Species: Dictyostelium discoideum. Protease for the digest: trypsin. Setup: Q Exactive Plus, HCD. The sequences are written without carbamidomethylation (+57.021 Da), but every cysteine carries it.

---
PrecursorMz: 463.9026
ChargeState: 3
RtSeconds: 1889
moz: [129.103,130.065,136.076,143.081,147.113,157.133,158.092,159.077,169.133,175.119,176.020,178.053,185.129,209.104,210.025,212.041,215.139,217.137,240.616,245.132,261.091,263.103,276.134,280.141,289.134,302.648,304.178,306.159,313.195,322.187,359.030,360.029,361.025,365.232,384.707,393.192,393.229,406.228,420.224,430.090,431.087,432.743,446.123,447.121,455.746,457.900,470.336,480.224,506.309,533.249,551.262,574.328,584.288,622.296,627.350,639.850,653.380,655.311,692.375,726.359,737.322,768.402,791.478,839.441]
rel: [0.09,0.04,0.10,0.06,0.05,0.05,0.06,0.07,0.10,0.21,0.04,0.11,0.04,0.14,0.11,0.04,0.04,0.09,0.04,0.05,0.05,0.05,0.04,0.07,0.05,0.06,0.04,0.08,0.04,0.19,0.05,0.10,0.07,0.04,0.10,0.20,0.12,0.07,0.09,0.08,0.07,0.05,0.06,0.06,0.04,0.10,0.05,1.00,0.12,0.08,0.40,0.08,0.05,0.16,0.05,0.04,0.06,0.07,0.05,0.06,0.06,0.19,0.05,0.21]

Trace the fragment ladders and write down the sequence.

The precursor at m/z 463.9026 with charge 3+ has a neutral mass of 1388.686 Da.

y series, reading in from the C-terminus, initial value water plus a proton (19.018):
y1 175.119: +156.101 = R
y2 306.159: +131.040 = M
y3 393.192: +87.033 = S
y4 480.224: +87.032 = S
y5 551.262: +71.038 = A
y6 622.296: +71.034 = A
y7 737.322: +115.026 = D
Interval from the last y ion to the full peptide (MH+): 652.37 = a gap, left open

b series (read from the N-terminus; start 1.007, a proton):
b2 185.129: +184.122 = possibly A + L/I
b3 322.187: +137.058 = H
b4 393.229: +71.042 = A
b5 506.309: +113.080 = L/I
b6 653.380: +147.071 = F
b7 768.402: +115.022 = D
b8 839.441: +71.039 = A

These steps get as far as [184.122 Da]HALFDAASSMR, leaving the gaps open. Each L may be isoleucine.

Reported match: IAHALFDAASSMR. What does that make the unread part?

184.122 Da is IA, whose residues add up to 184.121.
Peptide mass: 1388.687 Da (calculated).

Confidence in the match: high, 99%
Ion assignments: 143.081 internal AA, 157.133 a2, 158.092 y1-17, 159.077 internal AS, 175.119 y1, 185.129 b2, 209.104 internal AH, 240.616 y4^2, 263.103 internal FD, 276.134 y5^2, 280.141 internal AHA, 289.134 y2-17, 302.648 y6-18^2, 304.178 b3-18, 306.159 y2, 322.187 b3, 365.232 a4, 384.707 b7^2, 393.192 y3, 393.229 b4, 420.224 b8^2, 455.746 b9^2, 457.900 p-18^3, 480.224 y4, 506.309 b5, 533.249 y5-18, 551.262 y5, 622.296 y6, 653.380 b6, 737.322 y7, 768.402 b7, 839.441 b8